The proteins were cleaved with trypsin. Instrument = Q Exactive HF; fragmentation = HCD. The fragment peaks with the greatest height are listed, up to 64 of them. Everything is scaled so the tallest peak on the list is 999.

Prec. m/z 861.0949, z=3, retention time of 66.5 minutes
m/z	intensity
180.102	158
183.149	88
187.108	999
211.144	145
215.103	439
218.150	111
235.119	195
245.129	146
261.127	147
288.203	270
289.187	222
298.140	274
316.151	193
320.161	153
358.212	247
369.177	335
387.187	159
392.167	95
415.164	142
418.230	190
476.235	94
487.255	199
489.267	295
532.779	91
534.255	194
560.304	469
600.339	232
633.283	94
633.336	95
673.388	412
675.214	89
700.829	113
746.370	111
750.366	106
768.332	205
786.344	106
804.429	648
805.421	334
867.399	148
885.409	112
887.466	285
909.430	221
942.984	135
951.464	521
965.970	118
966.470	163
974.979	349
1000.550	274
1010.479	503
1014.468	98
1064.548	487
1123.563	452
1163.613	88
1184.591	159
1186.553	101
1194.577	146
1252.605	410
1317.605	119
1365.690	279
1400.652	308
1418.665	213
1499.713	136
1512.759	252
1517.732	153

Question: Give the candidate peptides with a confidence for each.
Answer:
1) DVTAFVPHTYDATVLM[Oxidation]MLAAEAAK (prob. 98%)

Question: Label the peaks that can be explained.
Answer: [(187.108, "a2+"), (804.429, "y8+"), (951.464, "y9+"), (1064.548, "y10+"), (560.304, "y6+"), (215.103, "b2+"), (673.388, "y7+"), (974.979, "y18++"), (369.177, "b4-H2O+"), (1400.652, "b13-H2O+"), (489.267, "y5+"), (887.466, "y9-CH4SO+"), (298.140, "b3-H2O+"), (1000.550, "y10-CH4SO+"), (289.187, "y3+"), (1418.665, "b13+"), (235.119, "PH internal"), (534.255, "b5+"), (316.151, "b3+"), (418.230, "y4+"), (966.470, "y18-NH3++"), (387.187, "b4+"), (1517.732, "b14+"), (320.161, "TAF internal"), (261.127, "LM[Oxidation] internal"), (1499.713, "b14-H2O+"), (942.984, "y18-CH4SO++"), (1317.605, "b12+"), (965.970, "y18-H2O++"), (700.829, "b13-H2O++"), (218.150, "y2+"), (750.366, "b14-H2O++"), (392.167, "LM[Oxidation]M internal"), (476.235, "y9++"), (532.779, "y10++"), (1163.613, "y11+")]

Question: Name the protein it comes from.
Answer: Periplasmic binding protein of ABC transporter for natural amino acids (natB, Q55387), residues 349 to 372.

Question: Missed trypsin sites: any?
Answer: None were missed.

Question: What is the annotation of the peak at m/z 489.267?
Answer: That's y5+ at m/z 489.267, in other words the last 5 residues (AEAAK), charge 1+.